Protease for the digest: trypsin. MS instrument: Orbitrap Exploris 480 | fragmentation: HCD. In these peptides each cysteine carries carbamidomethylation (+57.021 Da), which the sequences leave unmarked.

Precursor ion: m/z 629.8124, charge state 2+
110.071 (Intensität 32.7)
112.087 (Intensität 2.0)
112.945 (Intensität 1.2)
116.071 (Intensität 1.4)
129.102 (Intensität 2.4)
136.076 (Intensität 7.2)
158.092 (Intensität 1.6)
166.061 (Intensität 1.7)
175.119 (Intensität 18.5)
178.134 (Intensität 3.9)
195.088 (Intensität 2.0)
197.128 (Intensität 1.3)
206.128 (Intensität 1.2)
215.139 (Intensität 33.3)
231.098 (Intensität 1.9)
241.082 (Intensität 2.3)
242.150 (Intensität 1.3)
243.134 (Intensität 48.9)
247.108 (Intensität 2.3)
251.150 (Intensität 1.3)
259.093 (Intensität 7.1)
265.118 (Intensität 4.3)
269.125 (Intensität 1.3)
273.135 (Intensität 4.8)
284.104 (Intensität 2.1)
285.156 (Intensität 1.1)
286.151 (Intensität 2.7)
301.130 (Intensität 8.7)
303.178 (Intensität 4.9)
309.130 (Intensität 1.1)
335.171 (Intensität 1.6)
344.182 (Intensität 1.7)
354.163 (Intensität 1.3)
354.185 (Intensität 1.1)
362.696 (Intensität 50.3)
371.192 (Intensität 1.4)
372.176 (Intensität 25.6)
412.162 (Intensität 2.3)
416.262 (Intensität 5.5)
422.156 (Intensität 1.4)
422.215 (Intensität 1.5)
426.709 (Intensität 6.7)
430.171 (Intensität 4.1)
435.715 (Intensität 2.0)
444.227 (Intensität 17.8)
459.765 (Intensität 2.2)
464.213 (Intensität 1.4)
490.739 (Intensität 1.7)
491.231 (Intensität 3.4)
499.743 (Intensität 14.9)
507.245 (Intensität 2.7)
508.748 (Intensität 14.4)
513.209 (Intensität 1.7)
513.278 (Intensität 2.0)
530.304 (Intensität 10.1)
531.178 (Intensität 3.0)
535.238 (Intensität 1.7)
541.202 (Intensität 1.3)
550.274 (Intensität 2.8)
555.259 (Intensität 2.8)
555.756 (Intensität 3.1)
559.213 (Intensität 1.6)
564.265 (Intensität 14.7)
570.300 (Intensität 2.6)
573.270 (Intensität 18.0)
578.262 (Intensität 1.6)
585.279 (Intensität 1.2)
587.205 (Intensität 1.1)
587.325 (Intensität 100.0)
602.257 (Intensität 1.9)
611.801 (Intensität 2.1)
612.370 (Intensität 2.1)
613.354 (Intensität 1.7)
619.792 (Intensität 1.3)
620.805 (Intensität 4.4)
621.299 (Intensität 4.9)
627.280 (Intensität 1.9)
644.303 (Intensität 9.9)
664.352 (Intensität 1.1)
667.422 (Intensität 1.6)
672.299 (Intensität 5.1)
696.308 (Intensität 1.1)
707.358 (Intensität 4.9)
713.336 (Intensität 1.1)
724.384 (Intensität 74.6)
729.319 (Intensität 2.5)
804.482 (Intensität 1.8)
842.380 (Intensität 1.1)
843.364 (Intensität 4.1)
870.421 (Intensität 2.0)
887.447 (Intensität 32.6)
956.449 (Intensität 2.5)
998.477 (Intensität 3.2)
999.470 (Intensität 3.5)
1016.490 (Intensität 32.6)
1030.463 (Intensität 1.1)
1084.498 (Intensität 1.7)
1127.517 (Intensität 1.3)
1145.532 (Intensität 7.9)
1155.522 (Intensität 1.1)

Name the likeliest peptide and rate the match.
#1 LEEYHGNLQR	99%

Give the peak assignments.
y1 (175.119); y2 (303.178); y3 (416.262); y4 (530.304); y5 (587.325); y6 (724.384); y6(2+) (362.696); y7 (887.447); y7(2+) (444.227); y8 (1016.490); y8(2+) (508.748); y9 (1145.532); y9(2+) (573.270); b2 (243.134); b3 (372.176); b4 (535.238); b5 (672.299); b6 (729.319); b7 (843.364); b8 (956.449); b9 (1084.498); y1-17 (158.092); y2-17 (286.151); y4-17 (513.278); y5-17 (570.300); y6-17 (707.358); y6-17(2+) (354.185); y7-17 (870.421); y7-17(2+) (435.715); y8-18 (998.477); y8-17 (999.470); y8-18(2+) (499.743); y9-18 (1127.517); y9-18(2+) (564.265); b3-18 (354.163); a2 (215.139); a3 (344.182); a4 (507.245); a5 (644.303); p-18(2+) (620.805); p-17(2+) (621.299); HG internal (195.088); EE-28 internal (231.098); EE-18 internal (241.082); LQ internal (242.150); EE internal (259.093); YH-28 internal (273.135); GNL internal (285.156); YH internal (301.130); HGN internal (309.130); EYH-18 internal (412.162); EEY internal (422.156); HGNL internal (422.215); EYH internal (430.171); EEYH internal (559.213); Imm-H (110.071); Imm-R-17 (112.087); Imm-Y (136.076)

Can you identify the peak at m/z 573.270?
For m/z 573.270, the assignment is y9(2+): the last 9 residues (EEYHGNLQR), charge 2+.